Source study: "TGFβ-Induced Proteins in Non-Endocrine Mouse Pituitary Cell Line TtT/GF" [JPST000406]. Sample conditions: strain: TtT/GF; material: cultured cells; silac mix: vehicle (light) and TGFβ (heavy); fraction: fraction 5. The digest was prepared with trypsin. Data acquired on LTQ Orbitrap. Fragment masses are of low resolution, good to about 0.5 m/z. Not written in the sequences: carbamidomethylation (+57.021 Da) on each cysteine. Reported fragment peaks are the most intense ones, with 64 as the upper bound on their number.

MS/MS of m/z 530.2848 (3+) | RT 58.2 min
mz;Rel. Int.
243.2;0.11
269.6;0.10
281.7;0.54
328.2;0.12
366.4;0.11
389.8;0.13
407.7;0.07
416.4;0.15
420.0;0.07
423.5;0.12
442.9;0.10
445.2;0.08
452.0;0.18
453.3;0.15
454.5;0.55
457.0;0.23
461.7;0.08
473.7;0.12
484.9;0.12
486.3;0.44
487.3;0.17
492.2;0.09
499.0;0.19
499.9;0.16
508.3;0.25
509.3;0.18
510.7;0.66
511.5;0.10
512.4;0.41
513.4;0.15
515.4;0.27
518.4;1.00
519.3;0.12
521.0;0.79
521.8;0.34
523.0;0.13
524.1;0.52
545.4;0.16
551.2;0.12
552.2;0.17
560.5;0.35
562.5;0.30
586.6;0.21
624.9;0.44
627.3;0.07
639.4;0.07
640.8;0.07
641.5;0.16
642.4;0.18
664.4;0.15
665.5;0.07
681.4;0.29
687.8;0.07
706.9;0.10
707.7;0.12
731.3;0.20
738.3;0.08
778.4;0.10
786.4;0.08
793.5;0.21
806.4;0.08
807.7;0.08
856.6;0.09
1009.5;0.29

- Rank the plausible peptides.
  QVIEVLETDPHFR(+6.02)
Estimated confidence: high

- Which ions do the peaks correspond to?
  y4^2 = 281.7, y2 = 328.2, y6^2 = 389.8, b4-NH3 = 453.3, y7^2 = 454.5, b8^2 = 457.0, y8^2 = 510.7, y9^2 = 560.5, y4 or b10^2 = 562.5, y10^2 = 624.9, y11^2 = 681.4, y12^2 = 731.3, y6 = 778.4

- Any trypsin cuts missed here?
  Missed cleavages: none.

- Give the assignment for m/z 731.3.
  m/z 731.3 is due to y12^2, that is, the last 12 residues (VIEVLETDPHFR), charge 2+.

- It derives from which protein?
  Nucleobindin-2 (Nucb2, P81117), residues 60 to 72.